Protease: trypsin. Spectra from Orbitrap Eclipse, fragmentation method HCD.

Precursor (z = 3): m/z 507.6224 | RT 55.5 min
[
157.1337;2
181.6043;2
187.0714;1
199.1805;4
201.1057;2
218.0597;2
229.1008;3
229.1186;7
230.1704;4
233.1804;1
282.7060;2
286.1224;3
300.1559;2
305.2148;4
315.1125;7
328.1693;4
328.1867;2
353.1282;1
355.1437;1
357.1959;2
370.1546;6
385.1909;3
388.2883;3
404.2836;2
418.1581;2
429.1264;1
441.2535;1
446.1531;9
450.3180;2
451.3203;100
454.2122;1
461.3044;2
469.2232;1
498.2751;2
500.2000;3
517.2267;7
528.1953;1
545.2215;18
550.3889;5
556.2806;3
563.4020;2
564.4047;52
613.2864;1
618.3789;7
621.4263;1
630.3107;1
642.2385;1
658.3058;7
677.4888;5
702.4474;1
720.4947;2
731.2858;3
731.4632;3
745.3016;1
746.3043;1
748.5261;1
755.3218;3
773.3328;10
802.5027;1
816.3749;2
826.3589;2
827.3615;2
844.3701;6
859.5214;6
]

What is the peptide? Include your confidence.
C[Carbamidomethyl]GPMVLDALIK[TMTpro]
Posterior probability: 99%

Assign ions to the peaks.
187.0714 int(DA), 201.1057 int(PM-CO), 218.0597 b2, 229.1008 int(PM), 229.1186 int(LD), 282.7060 y2^2, 286.1224 int(GPM), 300.1559 int(LDA), 305.2148 whole tag, 315.1125 b3, 328.1693 int(PMV), 328.1867 int(VLD), 385.1909 int(GPMV), 418.1581 a4, 441.2535 int(PMVL), 446.1531 b4, 451.3203 y1, 517.2267 a5, 545.2215 b5, 556.2806 int(PMVLD), 564.4047 y2, 630.3107 a6, 658.3058 b6, 677.4888 y3, 748.5261 y4, 755.3218 b7-H2O, 773.3328 b7, 816.3749 a8, 826.3589 b8-H2O, 827.3615 b8-H2O M+1, 844.3701 b8

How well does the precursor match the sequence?
The computed m/z is 507.6215; the error is therefore +1.8 ppm.

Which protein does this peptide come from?
Succinate dehydrogenase [ubiquinone] iron-sulfur subunit, mitochondrial (Sdhb, Q9CQA3), residues 70 to 80.

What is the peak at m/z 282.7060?
m/z 282.7060 is y2^2: the last 2 residues (IK), charge 2+.